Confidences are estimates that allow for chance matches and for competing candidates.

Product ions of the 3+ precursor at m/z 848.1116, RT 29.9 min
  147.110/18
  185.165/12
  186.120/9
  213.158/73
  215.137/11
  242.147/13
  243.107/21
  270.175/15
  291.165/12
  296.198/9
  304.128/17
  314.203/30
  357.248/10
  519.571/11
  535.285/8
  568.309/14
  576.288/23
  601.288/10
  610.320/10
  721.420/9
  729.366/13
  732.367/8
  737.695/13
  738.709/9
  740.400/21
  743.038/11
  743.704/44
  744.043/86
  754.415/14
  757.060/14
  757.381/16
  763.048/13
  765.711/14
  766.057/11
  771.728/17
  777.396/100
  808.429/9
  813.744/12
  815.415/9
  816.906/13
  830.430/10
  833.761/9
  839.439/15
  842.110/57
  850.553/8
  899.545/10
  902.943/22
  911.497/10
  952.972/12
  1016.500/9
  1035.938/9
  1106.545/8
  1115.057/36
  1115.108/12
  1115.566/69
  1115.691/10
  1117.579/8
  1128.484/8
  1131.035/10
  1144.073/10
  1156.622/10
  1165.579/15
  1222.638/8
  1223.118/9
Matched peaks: y1 +K = 147.110; y3 +SG = 291.165; y6 +GLD = 576.288; y15 2+ = 816.906; y20 2+ = 1115.057; y20 3+ = 743.704; y21 2+ +T = 1165.579; b2 +VL = 213.158; b3 +T = 314.203; y20-NH3 2+ = 1106.545; b3-H2O = 296.198; b7-H2O = 721.420; b20-H2O 2+ = 1117.579; a2 = 185.165; precursor-H2O 3+ = 842.110; y20 3+ isotope = 744.043; y20 2+ isotope = 1115.566
Suggested sequence: VLTPTQVK[Carbamyl]NRPTSISWDGLDSGK
Reliability: 30%
Precursor neutral mass: 2541.313 Da

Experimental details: Taxonomy: Homo sapiens. Sample conditions: strain: HepaRG; material: differentiated HepaRG cells. Protease used: trypsin. The instrument in this experiment was 6550 iFunnel Q-TOF LC/MS.